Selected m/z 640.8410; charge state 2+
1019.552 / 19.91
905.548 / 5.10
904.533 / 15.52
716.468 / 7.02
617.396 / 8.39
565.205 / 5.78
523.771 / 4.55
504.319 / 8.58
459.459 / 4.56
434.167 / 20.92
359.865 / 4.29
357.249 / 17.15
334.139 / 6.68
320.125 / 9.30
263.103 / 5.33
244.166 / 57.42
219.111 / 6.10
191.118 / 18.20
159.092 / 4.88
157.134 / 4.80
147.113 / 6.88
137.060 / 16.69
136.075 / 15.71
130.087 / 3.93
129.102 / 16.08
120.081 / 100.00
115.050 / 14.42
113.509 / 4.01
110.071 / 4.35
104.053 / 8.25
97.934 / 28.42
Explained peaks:
imm M: 104.053
b1+: 115.050
imm F: 120.081
y1-H2O+: 129.102
y1-NH3+: 130.087
y1+: 147.113
y2+: 244.166
int. FD: 263.103
int. FDG: 320.125
y3+: 357.249
b4+: 434.167
y4+: 504.319
b5+: 565.205
y5+: 617.396
y6+: 716.468
y8+: 904.533
y9+: 1019.552
Top candidate: (+43.01)-AFDGMVLFLPK
Est. probability: 90%
Modified residues: carbamylation on the N-terminus | Molecular formula: C61H93N13O15S | Precursor error: +3.1 ppm | Explained intensity: 72% | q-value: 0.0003 | Observed mass: 1279.667 Da | Residues the ladder does not order: none

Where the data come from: Source organism: Nematostella vectensis. Protein digestion was performed with trypsin. Acquisition details: instrument Q Exactive, fragmentation HCD.